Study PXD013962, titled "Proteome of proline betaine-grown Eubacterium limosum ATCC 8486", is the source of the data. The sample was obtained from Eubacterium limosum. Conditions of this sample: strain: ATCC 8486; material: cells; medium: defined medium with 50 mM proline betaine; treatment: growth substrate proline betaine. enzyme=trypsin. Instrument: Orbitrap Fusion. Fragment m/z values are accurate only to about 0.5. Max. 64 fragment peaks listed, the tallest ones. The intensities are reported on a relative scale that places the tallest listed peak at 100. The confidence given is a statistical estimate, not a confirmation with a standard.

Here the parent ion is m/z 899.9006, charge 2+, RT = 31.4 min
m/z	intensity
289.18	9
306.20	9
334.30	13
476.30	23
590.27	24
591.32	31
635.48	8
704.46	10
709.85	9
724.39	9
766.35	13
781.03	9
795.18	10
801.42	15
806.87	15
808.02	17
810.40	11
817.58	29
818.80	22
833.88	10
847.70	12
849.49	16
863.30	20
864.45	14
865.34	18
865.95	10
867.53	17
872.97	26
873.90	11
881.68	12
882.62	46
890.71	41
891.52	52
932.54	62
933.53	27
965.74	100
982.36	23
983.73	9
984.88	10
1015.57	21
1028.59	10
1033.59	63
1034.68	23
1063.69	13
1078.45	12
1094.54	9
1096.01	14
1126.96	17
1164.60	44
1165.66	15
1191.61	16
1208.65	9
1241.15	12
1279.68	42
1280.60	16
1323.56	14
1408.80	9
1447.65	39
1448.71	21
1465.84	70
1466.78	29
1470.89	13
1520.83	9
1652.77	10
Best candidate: WFGEDMTNNIN[+0.9840]SEIK
Confidence in the match: 0.95
Other candidates: nothing close
Modified residues: deamidation on N11; Chemical formula: C78H115N19O28S; Calculated monoisotopic mass: 1797.7880 Da; Precursor error: -0.7 ppm; Matched intensity: 50%; Cleavages seen: 11 of 14
Peak labels: 476.30 is y4, 591.32 is y5, 704.46 is y6, 932.54 is y8, 1033.59 is y9, 1164.60 is y10, 1279.68 is y11, 1408.80 is y12, 1465.84 is y13, 806.87 is y14(2+), 334.30 is b2, 766.35 is b6, 867.53 is b7, 1208.65 is b10, 1323.56 is b11, 1652.77 is b14, 801.42 is y7-NH3, 1015.57 is y9-H2O, 849.49 is b7-H2O, 1078.45 is b9-NH3, 1191.61 is b10-NH3, 306.20 is a2, 890.71 is precursor-H2O(2+), 933.53 is y8 13C, 1034.68 is y9 13C, 1165.66 is y10 13C, 1280.60 is y11 13C, 1466.78 is y13 13C